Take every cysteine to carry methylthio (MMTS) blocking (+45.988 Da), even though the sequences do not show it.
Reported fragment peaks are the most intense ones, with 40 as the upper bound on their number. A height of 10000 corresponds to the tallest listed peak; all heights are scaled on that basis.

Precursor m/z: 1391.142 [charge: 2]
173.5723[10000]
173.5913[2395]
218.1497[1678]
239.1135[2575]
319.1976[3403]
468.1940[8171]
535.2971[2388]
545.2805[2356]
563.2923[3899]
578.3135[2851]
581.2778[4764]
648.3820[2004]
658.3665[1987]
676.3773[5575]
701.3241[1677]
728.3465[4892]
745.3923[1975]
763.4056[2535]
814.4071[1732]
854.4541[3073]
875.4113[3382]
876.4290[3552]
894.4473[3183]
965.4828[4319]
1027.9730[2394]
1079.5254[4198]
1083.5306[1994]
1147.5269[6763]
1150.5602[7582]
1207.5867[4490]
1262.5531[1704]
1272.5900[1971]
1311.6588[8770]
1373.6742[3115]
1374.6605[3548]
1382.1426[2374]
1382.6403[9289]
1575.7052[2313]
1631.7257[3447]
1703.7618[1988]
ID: HTGPGILSMANAGPNTN[Deamidated]GSQFFICTAK [almost certain]
PTMs: deamidation on N17
Observed mass: 2780.269 Da
Peak assignments:
- 218.15: y(2)
- 239.11: b(2)
- 319.20: y(3)
- 468.19: y(4)
- 535.30: a(6)
- 545.28: b(6)-H2O
- 563.29: b(6)
- 581.28: y(5)
- 648.38: a(7)
- 658.37: b(7)-H2O
- 676.38: b(7)
- 728.35: y(6)
- 745.39: b(8)-H2O
- 763.41: b(8)
- 875.41: y(7)
- 894.45: b(9)
- 965.48: b(10)
- 1079.53: b(11)
- 1147.53: y(10)
- 1150.56: b(12)
- 1207.59: b(13)
- 1262.55: y(11)
- 1382.14: precursor-H2O 2+
- 1382.64: precursor-NH3 2+
- 1631.73: y(15)

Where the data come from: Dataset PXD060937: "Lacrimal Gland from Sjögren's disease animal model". Species of origin: Mus musculus. Conditions of this sample: material: lacrimal gland; strain: NOR/LtJ (NOD-derived); health: Sjögren's disease model (dry eye); time: 38 weeks of age; extract: urea lysate, S-Trap tryptic digest. Proteins were cut into peptides with trypsin. Note that the data were acquired on Orbitrap Fusion ETD with HCD fragmentation.